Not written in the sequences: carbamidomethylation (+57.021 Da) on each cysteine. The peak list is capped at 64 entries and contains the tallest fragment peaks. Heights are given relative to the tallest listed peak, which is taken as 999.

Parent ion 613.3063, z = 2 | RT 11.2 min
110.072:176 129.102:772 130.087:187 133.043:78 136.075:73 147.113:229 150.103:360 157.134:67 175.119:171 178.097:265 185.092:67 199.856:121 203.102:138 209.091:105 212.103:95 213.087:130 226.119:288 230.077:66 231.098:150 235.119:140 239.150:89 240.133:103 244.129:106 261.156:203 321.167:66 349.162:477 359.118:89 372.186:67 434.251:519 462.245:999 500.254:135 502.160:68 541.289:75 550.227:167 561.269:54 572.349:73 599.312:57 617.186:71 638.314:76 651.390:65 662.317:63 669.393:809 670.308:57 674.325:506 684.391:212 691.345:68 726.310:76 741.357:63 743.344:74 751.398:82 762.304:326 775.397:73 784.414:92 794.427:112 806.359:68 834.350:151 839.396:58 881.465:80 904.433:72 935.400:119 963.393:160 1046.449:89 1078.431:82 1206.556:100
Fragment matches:
* 147.113 = y1
* 572.349 = y6
* 669.393 = y7
* 784.414 = y8
* 881.465 = y9
* 231.098 = b2
* 129.102 = y1-18
* 130.087 = y1-17
* 651.390 = y7-18
* 213.087 = b2-18
* 203.102 = a2
Candidate: TENPDPPAVGTK
Confidence: very high, 99%
Alternatives: none
Mass error: -0.5 ppm | Stretches of unproven order: T1-E2, P7-T11

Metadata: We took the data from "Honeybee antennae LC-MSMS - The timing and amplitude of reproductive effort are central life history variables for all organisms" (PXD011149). Sample: Apis mellifera. Digest: trypsin. What were the spectra measured on? Q Exactive.